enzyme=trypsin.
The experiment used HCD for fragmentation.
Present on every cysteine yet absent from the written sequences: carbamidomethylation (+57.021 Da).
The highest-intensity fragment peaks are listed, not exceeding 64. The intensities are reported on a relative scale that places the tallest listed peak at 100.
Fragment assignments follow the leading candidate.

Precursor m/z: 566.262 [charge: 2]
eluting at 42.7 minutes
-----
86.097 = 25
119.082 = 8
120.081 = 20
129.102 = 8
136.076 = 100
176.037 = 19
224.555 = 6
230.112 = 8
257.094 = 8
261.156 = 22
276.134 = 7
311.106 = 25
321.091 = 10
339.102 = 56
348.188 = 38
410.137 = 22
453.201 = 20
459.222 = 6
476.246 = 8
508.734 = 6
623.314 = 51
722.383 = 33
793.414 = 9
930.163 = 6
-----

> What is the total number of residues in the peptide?
Peptide length = 10 residues.

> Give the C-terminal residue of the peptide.
K (lysine).

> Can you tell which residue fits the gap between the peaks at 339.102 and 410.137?
The difference is 71.035, which corresponds to alanine (A), residue mass 71.037.

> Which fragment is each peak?
* 261.156 = y3 +GGK
* 348.188 = y4 +S
* 476.246 = y5 +Q
* 623.314 = y6 +F
* 722.383 = y7 +V
* 793.414 = y8 +A
* 176.037 = b1 +[+27.9949]-M[+15.9949]
* 339.102 = b2 +Y
* 410.137 = b3 +A
* 129.102 = y1-H2O
* 459.222 = y5-NH3
* 230.112 = y5-NH3++
* 321.091 = b2-H2O
* 311.106 = a2
* 276.134 = FQ internal
* 120.081 = immonium F
* 136.076 = immonium Y

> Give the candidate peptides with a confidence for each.
[+27.9949]-M[+15.9949]YAVFQSGGK, fairly confident